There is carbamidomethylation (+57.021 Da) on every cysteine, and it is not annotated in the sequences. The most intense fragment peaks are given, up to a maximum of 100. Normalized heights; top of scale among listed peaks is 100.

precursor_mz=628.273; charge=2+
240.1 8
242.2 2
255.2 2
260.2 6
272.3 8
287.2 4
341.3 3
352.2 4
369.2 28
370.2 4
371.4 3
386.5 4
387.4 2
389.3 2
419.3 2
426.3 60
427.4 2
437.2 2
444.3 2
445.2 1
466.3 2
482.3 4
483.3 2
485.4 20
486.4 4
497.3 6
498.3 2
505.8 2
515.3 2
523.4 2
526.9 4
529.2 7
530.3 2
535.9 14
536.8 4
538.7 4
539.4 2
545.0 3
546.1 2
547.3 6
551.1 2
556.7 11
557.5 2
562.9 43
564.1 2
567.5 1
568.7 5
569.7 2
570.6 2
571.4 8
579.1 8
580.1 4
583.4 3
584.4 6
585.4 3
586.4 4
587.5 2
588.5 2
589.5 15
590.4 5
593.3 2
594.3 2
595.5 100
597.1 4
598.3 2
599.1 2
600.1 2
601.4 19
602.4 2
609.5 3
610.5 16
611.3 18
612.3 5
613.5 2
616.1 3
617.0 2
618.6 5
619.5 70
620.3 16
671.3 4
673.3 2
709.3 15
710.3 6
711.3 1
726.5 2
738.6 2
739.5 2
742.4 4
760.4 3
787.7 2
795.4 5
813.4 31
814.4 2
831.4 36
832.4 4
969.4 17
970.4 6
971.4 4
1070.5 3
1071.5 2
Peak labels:
ion	m/z
y6+	709.3
y8+	969.4
y8++	485.4
y9+	1070.5
y9++	535.9
b3+	287.2
b5+	547.3
b5-H2O+	529.2
b8-NH3+	831.4
parent-H2O++	619.5
y6+ 13C	710.3
b8-NH3+ 13C	832.4
y8+ 13C	970.4
y9+ 13C	1071.5
Best match: GQTPYPGM[+15.9949]M[+15.9949]NK
Est. probability: 85%
Chemical formula: C52H82N14O18S2
Explained intensity: 26%
Precursor neutral mass: 1254.531 Da
Order not shown by the fragments: G1-Q2, P4-Y5, P6-K11

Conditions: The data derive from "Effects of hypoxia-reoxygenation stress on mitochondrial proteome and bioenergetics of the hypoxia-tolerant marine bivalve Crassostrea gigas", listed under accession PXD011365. The biological source of the sample is Magallana gigas. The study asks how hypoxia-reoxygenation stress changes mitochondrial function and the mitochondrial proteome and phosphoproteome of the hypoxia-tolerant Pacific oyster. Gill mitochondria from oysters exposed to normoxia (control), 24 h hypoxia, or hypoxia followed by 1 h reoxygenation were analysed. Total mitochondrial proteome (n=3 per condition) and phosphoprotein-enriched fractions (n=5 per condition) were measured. Sample details: material: gill mitochondria; extract: phosphoprotein-enriched mitochondrial proteins. The sample was digested using trypsin. The fragment scans are low resolution (about ±0.5 m/z).